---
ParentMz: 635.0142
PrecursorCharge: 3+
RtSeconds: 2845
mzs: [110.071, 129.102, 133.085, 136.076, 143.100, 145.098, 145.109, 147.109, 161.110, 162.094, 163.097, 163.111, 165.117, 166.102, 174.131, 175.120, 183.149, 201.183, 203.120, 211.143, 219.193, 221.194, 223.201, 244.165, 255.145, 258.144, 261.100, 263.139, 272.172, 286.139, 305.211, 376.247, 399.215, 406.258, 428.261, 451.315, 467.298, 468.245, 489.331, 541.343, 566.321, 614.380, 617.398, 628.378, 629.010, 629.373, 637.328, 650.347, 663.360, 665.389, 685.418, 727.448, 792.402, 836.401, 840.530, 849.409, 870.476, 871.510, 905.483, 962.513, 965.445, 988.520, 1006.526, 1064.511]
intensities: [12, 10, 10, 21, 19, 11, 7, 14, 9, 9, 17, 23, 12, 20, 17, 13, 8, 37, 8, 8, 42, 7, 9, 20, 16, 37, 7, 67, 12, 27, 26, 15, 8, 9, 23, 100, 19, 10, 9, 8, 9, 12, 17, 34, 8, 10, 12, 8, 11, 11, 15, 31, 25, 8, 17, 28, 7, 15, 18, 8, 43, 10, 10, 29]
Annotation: 175.12: y1; 255.15: y2-NH3; 272.17: y2; 305.21: cleaved tag; 428.26: y4; 541.34: y5; 628.38: y6; 727.45: y7; 836.40: b6; 840.53: y8
Candidates, best first: {"[+304.2054]-NTDGSGQVIVSIGVPR": "fairly high"}
Modified residues: an iTRAQ 8-plex tag on the N-terminus
Chemical formula: C74[13C]7H139N24[15N]O27
Calculated monoisotopic mass: 1902.0477 Da
Explained intensity: 16%
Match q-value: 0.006
Observed mass: 1902.021 Da
Residues the ladder does not order: N1-G6, Q7-V8, G13-V14

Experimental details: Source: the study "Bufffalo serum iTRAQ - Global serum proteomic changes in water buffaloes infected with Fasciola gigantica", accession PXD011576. The sample derives from Bos taurus. Serum depleted of abundant proteins (ProteoMiner), trypsin digested, iTRAQ 8-plex labelled, pooled, high-pH reversed-phase fractionated; nanoLC C18 on Orbitrap Fusion Lumos, positive DDA. Protein cleavage by trypsin. MS/MS fragmentation: HCD.